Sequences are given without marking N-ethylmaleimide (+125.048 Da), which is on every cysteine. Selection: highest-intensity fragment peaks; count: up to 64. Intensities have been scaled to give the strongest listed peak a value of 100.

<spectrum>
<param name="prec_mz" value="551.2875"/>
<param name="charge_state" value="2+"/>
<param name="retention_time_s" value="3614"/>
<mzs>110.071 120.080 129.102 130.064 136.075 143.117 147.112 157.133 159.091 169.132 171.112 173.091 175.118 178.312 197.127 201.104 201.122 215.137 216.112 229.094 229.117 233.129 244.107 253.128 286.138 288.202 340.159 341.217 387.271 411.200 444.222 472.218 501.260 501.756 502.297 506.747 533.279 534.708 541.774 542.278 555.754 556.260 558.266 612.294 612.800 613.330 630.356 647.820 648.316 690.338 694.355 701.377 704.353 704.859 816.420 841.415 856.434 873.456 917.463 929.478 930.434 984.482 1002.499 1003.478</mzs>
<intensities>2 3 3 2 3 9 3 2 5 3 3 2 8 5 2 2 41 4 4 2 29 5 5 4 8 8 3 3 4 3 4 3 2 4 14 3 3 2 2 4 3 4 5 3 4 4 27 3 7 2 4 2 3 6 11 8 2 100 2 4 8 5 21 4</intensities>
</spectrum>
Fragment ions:
* 175.12 = y1 +R
* 288.20 = y2 +L
* 387.27 = y3 +V
* 502.30 = y4 +D
* 630.36 = y5 +Q
* 873.46 = y7 +GW
* 1002.50 = y8 +E
* 501.76 = y8++
* 229.12 = b2 +VE
* 286.14 = b3 +G
* 472.22 = b4 +W
* 613.33 = y5-NH3
* 856.43 = y7-NH3
* 984.48 = y8-H2O
* 201.12 = a2
* 444.22 = a4
* 542.28 = precursor-H2O++
* 216.11 = internal GW-CO
* 244.11 = internal GW
* 159.09 = immonium W
Best candidate: VEGWQDVLR - high
Theoretical neutral mass: 1100.5615 Da
Error: -0.9 ppm
Share of listed intensity explained: 65%
Backbone bonds with an ion: 8 of 8
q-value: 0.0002
Precursor neutral mass: 1100.560 Da
Residues whose order the peaks leave open: none

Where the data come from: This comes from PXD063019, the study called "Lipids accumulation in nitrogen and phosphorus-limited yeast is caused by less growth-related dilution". The study covers Yarrowia lipolytica and Rhodotorula toruloides. Conditions of this sample: strain: IFO0880; material: cells; method: label-free data-dependent acquisition, Orbitrap Fusion Lumos. The enzyme used for digestion was trypsin. The data were collected using HCD fragmentation.